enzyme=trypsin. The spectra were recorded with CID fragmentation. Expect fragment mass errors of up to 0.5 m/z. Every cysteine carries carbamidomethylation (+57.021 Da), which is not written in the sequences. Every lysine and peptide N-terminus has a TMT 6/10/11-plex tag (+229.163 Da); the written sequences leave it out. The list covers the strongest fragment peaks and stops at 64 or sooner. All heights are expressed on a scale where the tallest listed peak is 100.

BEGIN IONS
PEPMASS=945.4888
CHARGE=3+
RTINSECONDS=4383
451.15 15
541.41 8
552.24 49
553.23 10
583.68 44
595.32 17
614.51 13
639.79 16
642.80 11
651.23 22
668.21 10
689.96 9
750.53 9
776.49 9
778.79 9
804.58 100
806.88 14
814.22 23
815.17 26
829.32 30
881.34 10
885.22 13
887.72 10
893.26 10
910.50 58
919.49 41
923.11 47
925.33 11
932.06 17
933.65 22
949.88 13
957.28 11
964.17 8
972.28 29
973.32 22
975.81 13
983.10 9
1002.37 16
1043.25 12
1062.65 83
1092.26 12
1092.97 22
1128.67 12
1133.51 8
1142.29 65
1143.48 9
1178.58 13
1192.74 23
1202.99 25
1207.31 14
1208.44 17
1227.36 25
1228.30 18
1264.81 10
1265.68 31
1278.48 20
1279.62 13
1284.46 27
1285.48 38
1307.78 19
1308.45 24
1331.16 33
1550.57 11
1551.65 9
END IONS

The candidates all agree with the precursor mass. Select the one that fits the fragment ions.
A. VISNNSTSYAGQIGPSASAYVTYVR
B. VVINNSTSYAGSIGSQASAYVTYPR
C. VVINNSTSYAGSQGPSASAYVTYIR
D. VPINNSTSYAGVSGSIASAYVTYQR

VVINNSTSYAGSQGPSASAYVTYIR, option C. In terms of matched b and y ions, the counts are 0 for A, 7 for B, 18 for C and 3 for D.

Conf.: secure, 99%
Ion assignments: 451.15 -> y3 +YIR, 552.24 -> y4 +T, 651.23 -> y5 +V, 814.22 -> y6 +Y, 885.22 -> y7 +A, 972.28 -> y8 +S, 1043.25 -> y9 +A, 1227.36 -> y11 +PS, 1284.46 -> y12 +G, 642.80 -> y12^2+, 750.53 -> y14^2+ +SQ, 778.79 -> y15^2+ +G, 957.28 -> b7, 1278.48 -> b10 +SYA, 1550.57 -> b13 +GSQ, 804.58 -> b14^2+ +G, 932.06 -> b17^2+ +PSA, 975.81 -> b18^2+ +S, 1092.26 -> b20^2+ +AY, 1142.29 -> b21^2+ +V, 1192.74 -> b22^2+ +T, 1331.16 -> b24^2+ +YI, 923.11 -> b17-H2O^2+, 553.23 -> y4 M+1, 973.32 -> y8 M+1, 1228.30 -> y11 M+1, 1279.62 -> b10 M+1, 1551.65 -> b13 M+1